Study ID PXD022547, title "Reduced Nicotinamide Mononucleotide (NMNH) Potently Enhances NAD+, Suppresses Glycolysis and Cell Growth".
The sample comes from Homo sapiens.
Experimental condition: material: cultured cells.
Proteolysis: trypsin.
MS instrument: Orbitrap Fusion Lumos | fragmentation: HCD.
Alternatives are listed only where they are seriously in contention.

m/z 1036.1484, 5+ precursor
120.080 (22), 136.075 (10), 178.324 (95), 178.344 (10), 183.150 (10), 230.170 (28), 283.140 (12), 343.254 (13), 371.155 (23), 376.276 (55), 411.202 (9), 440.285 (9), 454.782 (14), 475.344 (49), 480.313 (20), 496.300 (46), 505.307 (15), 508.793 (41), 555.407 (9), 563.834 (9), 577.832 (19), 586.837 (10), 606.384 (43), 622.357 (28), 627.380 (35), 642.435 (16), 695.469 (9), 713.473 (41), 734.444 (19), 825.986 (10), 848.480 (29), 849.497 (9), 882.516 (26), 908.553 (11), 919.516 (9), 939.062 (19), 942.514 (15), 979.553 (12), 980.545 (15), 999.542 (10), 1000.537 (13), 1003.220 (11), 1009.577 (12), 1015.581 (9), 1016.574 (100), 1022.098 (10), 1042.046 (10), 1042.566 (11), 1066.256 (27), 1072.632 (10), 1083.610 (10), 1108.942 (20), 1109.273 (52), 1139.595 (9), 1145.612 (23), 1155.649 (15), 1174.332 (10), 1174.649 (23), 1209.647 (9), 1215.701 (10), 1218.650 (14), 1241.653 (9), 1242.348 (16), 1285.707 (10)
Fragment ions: y7 = 1016.574; y1 = 376.276; b26+++ isotope = 1109.273; y2 = 475.344; b7-H2O++ = 496.300; y3 = 606.384; y7++ = 508.793; b3 = 627.380; y5 = 848.480; b9++ = 622.357; cleaved tag = 230.170; y8 = 1145.612; F immonium = 120.080; b2 = 480.313; b26+++ = 1108.942; y4 = 734.444; b8-H2O++ = 577.832; b21+++ = 942.514; b7++ = 505.307; b6++ = 454.782; y7-NH3 isotope = 1000.537; b1 = 343.254; PAN internal = 283.140; b6 = 908.553; y7-NH3 = 999.542; b8++ = 586.837; Y immonium = 136.075; y6 = 919.516; PANQ internal = 411.202
Shortlist:
1. (+229.16)-IHFPLATYAPVISAEK(+229.16)AYHEQLSVAEITNAC(+57.02)FEPANQMVK(+229.16) via the M+1 peak, weak
2. (+229.16)-IHFPLATYAPVISAEK(+229.16)AYHEQLSVAEITN(+0.98)AC(+57.02)FEPANQMVK(+229.16), very weak
3. (+229.16)-IHFPLATYAPVISAEK(+229.16)AYHEQ(+0.98)LSVAEITNAC(+57.02)FEPANQMVK(+229.16), very weak